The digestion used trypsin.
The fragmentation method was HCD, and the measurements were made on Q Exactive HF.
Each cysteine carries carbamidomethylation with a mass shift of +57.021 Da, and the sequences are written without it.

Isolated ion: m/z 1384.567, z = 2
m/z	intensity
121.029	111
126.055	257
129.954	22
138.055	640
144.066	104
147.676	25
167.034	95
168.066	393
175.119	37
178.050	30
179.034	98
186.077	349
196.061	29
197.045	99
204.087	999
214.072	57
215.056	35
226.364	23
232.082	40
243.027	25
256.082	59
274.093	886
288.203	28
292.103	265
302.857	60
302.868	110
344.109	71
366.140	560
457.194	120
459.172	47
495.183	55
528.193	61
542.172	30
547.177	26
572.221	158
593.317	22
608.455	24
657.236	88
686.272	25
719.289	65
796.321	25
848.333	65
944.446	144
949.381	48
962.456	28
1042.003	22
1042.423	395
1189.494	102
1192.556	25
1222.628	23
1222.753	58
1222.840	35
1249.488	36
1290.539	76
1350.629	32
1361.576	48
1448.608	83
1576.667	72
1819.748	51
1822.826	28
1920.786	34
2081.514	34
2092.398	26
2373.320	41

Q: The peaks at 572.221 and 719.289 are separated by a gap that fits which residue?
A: Observed difference: 147.068. Matching residue: phenylalanine (F). Residue mass: 147.068.

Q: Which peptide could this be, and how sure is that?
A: (+42.01)-ADDLDFETGDAGASATFPMQCS(+79.97)ALR - 0.99

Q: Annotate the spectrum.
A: 175.119 [y1], 288.203 [y2], 344.109 [b3], 457.194 [b4], 459.172 [int. DDLD], 572.221 [b5], 686.272 [y5], 719.289 [b6], 796.321 [y6-H2O], 848.333 [b7], 944.446 [y8-H3PO4], 949.381 [b8], 1042.423 [y8], 1189.494 [y9], 1192.556 [y10-H3PO4], 1249.488 [b12], 1290.539 [y10], 1350.629 [y12-H3PO4], 1361.576 [y11], 1448.608 [y12], 1576.667 [y14], 1819.748 [y17], 1822.826 [y18-H3PO4], 1920.786 [y18]